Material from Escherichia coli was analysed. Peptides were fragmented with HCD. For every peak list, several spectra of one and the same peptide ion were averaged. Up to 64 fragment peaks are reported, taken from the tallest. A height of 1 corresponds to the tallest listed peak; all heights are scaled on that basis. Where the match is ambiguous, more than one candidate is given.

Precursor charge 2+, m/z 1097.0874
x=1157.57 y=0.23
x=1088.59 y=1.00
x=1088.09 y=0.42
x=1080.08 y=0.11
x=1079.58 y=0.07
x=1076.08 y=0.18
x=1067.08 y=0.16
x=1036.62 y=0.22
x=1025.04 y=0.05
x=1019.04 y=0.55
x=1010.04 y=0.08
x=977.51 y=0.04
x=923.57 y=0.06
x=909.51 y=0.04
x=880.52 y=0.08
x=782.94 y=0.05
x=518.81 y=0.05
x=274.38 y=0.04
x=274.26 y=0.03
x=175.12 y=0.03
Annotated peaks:
175.12	y1 +R
880.52	y7
1036.62	y8 +R
1157.57	b10
1010.04	b17++
1088.09	precursor-H2O++
1088.59	precursor-NH3++
Peptide: FGYGYVNLKDRPRQPVQR 60%